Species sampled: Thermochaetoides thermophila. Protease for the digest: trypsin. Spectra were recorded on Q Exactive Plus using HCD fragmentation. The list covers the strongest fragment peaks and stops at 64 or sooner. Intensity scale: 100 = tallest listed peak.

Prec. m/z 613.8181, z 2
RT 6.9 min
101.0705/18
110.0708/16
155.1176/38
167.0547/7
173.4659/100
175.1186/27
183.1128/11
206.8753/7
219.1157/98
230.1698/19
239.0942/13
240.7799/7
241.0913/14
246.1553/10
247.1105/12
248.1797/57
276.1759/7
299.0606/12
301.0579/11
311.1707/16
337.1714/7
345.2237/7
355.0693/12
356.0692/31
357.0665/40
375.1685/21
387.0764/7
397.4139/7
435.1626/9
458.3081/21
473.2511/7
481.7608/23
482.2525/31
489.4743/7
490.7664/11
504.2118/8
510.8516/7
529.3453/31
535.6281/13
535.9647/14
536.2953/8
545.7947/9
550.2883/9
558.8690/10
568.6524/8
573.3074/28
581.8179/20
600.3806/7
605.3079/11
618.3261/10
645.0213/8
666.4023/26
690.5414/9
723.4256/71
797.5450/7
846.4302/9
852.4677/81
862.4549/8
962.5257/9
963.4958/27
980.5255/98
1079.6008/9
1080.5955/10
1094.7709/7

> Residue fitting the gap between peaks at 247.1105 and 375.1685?
Observed 128.0580, residue mass 128.0586, matched to glutamine (Q).

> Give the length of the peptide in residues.
Residue count: 11.

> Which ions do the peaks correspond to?
ion	m/z
y1 +R	175.12
y2 +A	246.16
y3 +V	345.22
y4 +L	458.31
y5 +A	529.35
y6 +H	666.40
y7 +G	723.43
y8 +E	852.47
y9 +Q	980.53
y9^2+	490.77
y10 +V	1079.60
b2 +M[Oxidation]V	247.11
b3 +Q	375.17
b4 +E	504.21
y9-NH3	963.50
y9-H2O^2+	481.76
y9-NH3^2+	482.25
b2-CH4SO	183.11
b3-CH4SO	311.17
a2	219.12
p-CH4SO^2+	581.82
p-NH3^2+	605.31
Q immonium	101.07
H immonium	110.07
y10 13C	1080.60

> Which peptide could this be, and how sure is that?
M[Oxidation]VQEGHALVAR
Conf.: very high

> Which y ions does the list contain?
y1, y2, y3, y4, y5, y6, y7, y8, y9 and y10.

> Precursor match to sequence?
From the calculated m/z, 613.8191, an error of -1.7 ppm follows.